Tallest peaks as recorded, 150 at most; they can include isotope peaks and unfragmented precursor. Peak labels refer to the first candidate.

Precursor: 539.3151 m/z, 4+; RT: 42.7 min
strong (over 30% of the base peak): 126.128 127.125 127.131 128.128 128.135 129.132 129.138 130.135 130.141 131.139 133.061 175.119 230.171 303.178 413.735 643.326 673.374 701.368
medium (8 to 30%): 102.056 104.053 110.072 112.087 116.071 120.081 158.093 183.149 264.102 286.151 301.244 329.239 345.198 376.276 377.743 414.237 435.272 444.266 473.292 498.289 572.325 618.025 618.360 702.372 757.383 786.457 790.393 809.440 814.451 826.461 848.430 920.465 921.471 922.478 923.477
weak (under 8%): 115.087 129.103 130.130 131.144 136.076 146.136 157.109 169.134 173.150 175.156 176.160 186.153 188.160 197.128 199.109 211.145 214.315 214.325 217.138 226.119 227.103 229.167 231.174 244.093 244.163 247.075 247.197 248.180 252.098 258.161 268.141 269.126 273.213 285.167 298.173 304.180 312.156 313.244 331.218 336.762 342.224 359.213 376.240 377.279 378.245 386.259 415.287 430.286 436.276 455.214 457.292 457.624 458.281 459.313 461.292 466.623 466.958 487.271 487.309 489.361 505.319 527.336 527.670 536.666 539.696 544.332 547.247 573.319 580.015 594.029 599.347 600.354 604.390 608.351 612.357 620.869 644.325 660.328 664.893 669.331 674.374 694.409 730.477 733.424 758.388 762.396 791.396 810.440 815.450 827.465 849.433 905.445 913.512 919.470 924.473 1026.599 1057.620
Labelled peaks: 303.18 (y2); 129.14 (reporter); 230.17 (intact tag); 130.14 (reporter); 128.13 (reporter); 126.13 (reporter); 127.13 (reporter); 131.14 (reporter); 130.14 (reporter); 129.13 (reporter); 127.13 (reporter); 128.14 (reporter); 175.12 (y1); 413.74 (b5^2+); 498.29 (b2-17); 757.38 (y6); 158.09 (y1-17); 286.15 (y2-17); 826.46 (b5); 102.06 (imm. E); 809.44 (b5-17); 112.09 (imm. R-17); 414.24 (b5^2+ iso1); 618.03 (b12^3+); 618.36 (b12^3+ iso1); 455.21 (internal PLED); 304.18 (y2 iso1); 231.17 (intact tag iso1); 359.21 (b1); 285.17 (y2-18); 157.11 (y1-18); 258.16 (b2^2+); 758.39 (y6 iso1); 312.16 (internal PVD); 810.44 (b5-17 iso1); 131.14 (reporter); 547.25 (y4); 599.35 (y13^3+); 298.17 (b3-17^2+); 664.89 (y9^2+); 694.41 (b4-17); 536.67 (b10^3+); 466.62 (b8^3+); 827.47 (b5 iso1); 331.22 (a1); 660.33 (y5); 608.35 (y8^2+); 130.13 (reporter)
Candidates, best first:
  [TMT6plex]-ERPVDITK[TMT6plex]PLEDQR	firm, 99%
PTMs: a TMT 6/10/11-plex tag on the N-terminus and a TMT 6/10/11-plex tag on K8; Elemental formula: C88[13C]8H162N24[15N]2O29; Calculated mass: 2153.2210 Da; Precursor mass error: +4.8 ppm; Cleavages seen: 9 of 13; From protein: Obscurin (Obscn, A2AAJ9); Species: Mus musculus; Observed mass: 2153.231 Da

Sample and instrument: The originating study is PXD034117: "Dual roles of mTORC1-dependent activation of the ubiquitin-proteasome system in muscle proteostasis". Sample origin: Mus musculus. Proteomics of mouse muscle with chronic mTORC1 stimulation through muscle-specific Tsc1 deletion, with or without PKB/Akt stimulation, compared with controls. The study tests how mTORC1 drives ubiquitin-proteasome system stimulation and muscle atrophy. Sample details: material: skeletal muscle. Cleaved with trypsin. For these measurements the instrument was Q Exactive HF.